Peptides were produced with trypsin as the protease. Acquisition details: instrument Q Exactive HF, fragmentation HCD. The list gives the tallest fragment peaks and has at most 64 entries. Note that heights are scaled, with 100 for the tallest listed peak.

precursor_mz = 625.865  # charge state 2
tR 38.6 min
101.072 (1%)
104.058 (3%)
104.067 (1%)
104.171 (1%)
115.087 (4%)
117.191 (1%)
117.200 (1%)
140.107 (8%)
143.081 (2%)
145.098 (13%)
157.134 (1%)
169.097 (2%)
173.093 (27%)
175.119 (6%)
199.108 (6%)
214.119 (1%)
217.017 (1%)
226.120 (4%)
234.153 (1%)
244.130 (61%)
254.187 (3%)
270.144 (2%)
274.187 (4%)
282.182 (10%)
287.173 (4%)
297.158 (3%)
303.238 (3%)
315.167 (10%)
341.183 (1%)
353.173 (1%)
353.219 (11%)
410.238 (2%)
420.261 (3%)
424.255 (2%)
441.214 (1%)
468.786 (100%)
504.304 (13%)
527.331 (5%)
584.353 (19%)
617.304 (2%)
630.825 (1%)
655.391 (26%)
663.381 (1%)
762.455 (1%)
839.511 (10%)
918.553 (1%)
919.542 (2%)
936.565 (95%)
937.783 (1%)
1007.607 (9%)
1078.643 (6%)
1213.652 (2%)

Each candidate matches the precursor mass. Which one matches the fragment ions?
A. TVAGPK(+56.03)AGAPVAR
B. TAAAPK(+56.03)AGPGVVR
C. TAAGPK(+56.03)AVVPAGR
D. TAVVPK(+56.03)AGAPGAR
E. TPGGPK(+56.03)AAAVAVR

B, sequence TAAAPK(+56.03)AGPGVVR. Match counts for b and y ions: 1 for A, 15 for B, 6 for C, 3 for D and 3 for E.

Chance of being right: 90%
Interpreted peaks:
  175.119 y_1
  274.187 y_2
  527.331 y_5
  584.353 y_6
  655.391 y_7
  839.511 y_8
  420.261 y_8^2+
  936.565 y_9
  468.786 y_9^2+
  1007.607 y_10
  504.304 y_10^2+
  1078.643 y_11
  173.093 b_2
  244.130 b_3
  315.167 b_4
  919.542 y_9-17
  226.120 b_3-18
  297.158 b_4-18
  145.098 a_2
  287.173 a_4
  115.087 internal-AA-28
  143.081 internal-AA
  169.097 internal-AP
  214.119 internal-AAA
  254.187 internal-PK(+56.03)-28
  282.182 internal-PK(+56.03)
  353.219 internal-APK(+56.03)
  410.238 internal-PK(+56.03)AG
  424.255 internal-AAPK(+56.03)